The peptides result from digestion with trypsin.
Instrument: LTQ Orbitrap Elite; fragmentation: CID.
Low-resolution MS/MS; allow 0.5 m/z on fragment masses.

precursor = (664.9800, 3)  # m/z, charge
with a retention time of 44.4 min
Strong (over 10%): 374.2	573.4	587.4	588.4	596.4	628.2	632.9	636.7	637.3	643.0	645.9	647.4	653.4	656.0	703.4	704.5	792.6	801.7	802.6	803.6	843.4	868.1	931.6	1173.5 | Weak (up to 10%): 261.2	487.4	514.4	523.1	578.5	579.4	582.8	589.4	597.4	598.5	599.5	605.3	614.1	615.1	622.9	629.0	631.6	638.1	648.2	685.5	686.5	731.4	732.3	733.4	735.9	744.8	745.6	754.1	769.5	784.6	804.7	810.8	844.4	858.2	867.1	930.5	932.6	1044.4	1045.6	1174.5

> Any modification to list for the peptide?
No.

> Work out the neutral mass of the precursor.
Taking the proton mass 1.00728 off the m/z and then multiplying by 3 gives 1991.918 Da.

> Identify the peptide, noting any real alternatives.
{"EEEKTDESNEVDTIINK": 0.99}

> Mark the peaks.
y6 = 703.4 | b10-H2O++ = 587.4 | y7 = 802.6 | b10++ = 596.4 | y6 iso1 = 704.5 | y5 = 588.4 | b11++ = 645.9 | b7-H2O = 843.4 | b10-H2O = 1173.5 | y3 = 374.2 | b14-H2O++ = 801.7 | y8 = 931.6 | y15++ = 868.1 | b13-H2O++ = 744.8 | b6 = 732.3 | y2 = 261.2 | b15++ = 867.1 | y5 iso1 = 589.4 | y6-H2O = 685.5 | y4 = 487.4 | y9-H2O++ = 514.4

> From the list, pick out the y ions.
y2, y3, y4, y5, y6, y7, y8 and y15.

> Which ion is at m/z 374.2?
The signal at m/z 374.2 is annotated y3: the last 3 residues (INK), charge 1+.